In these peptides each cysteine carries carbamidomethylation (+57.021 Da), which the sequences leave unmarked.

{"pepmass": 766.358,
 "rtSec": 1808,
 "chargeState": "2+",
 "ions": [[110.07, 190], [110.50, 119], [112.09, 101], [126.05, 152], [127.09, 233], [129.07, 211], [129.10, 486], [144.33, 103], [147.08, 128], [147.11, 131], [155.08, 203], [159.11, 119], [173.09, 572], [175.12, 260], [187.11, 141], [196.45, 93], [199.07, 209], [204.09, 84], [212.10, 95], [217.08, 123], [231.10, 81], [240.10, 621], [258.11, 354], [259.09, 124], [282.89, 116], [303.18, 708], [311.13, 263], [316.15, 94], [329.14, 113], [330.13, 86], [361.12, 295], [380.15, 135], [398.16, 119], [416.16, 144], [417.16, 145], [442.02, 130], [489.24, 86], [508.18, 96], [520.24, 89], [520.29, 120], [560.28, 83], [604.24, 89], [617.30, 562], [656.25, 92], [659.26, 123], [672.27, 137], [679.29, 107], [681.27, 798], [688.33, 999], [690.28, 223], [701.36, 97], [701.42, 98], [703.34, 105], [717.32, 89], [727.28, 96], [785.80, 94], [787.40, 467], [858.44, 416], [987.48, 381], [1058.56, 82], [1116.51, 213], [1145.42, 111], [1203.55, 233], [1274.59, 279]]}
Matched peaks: y7 at 688.33, y2 at 303.18, b2-18 at 240.10, y6 at 617.30, y8 at 787.40, y9 at 858.44, y10 at 987.48, b2 at 258.11, y13 at 1274.59, b3-18 at 311.13, y1 at 175.12, y12 at 1203.55, y11 at 1116.51, internal-AG at 129.07, internal-SE-18 at 199.07, internal-ASEE at 417.16, internal-EE at 259.09, internal-SE at 217.08, b4-18 at 398.16, b3 at 329.14, imm R-17 at 112.09, b7-18 at 727.28, b6-18 at 656.25, internal-EEA at 330.13, y4 at 489.24, y5 at 560.28, internal-EE-28 at 231.10
Leading candidate: EQASEEAVAGAADQR
Est. probability: 0.90
PTMs: none
Formula: C60H98N20O27
Theoretical neutral mass: 1530.6910 Da
Explained intensity: 54%
Backbone bonds with an ion: 12 of 14
From protein: Phosphatidylinositol-4-phosphate 5-kinase, type I, alpha, a (LOC115579165, A0A671VZU5)
Order not shown by the fragments: E1-Q2, A12-D13

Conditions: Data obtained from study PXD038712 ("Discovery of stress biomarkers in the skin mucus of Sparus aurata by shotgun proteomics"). The sample comes from Sparus aurata. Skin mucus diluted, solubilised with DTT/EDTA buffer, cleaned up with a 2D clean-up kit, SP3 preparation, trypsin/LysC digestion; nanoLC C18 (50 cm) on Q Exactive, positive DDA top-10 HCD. The sample: material: skin mucus; treatment: hypoxia. The peptides result from digestion with trypsin. Spectra from Q Exactive.